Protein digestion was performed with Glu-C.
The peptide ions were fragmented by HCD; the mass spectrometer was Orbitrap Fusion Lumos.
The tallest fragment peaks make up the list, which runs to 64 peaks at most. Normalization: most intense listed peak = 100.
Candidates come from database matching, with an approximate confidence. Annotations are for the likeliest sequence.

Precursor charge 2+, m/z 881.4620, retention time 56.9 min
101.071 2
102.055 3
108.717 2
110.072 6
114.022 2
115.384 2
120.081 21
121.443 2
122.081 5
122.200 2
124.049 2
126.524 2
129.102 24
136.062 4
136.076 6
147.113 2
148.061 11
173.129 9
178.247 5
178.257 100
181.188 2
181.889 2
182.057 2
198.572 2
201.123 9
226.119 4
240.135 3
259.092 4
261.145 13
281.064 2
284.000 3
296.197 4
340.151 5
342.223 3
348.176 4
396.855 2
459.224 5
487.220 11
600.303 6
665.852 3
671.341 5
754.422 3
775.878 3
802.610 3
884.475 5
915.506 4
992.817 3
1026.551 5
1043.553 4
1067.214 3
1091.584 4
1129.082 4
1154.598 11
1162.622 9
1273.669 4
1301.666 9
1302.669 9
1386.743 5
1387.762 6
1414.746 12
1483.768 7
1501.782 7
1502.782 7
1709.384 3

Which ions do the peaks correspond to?
148.061 y1
261.145 y2
348.176 y3
1091.584 y9
1162.622 y10
340.151 b3
487.220 b4
600.303 b5
671.341 b6
1154.598 b10
1301.666 b11
1414.746 b12
1501.782 b13
1483.768 b13-H2O
459.224 a4
1273.669 a11
101.071 imm. Q
102.055 imm. E
120.081 imm. F
1302.669 b11 M+1
1502.782 b13 M+1

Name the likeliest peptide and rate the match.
{"(pyro)-QIDFLAARQQFLSLE": "99%"}

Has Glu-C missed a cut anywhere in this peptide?
Missed cleavages: none.

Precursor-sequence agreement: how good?
The theoretical m/z is 881.4621, which gives an error of -0.2 ppm.